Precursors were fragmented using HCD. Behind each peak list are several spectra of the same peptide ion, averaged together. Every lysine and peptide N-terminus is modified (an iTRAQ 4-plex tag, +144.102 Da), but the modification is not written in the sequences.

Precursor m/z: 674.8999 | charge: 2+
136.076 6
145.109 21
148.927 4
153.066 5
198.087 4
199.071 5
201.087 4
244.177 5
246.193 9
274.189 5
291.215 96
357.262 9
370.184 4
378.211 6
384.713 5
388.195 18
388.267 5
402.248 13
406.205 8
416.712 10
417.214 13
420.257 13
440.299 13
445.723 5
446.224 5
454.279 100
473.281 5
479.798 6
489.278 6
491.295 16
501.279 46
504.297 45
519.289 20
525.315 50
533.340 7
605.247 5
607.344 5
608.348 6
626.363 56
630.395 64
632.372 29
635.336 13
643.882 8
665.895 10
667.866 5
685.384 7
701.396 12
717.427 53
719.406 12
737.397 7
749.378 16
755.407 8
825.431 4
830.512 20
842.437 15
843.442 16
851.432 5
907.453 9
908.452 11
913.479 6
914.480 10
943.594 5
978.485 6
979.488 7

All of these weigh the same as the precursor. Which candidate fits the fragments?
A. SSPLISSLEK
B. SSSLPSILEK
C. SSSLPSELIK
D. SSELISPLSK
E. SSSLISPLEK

E; SSSLISPLEK. b and y ions matched: 3 for A, 7 for B, 5 for C, 1 for D and 11 for E.

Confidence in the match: near certain
Annotation:
145.109	whole tag
274.189	y1-17
291.215	y1
378.211	a3
388.195	b3-18
402.248	y2-18
406.205	b3
420.257	y2
491.295	a4
501.279	b4-18
519.289	b4
533.340	y3
630.395	y4
632.372	b5
665.895	prec-18^2
701.396	b6-18
717.427	y5
719.406	b6
830.512	y6
943.594	y7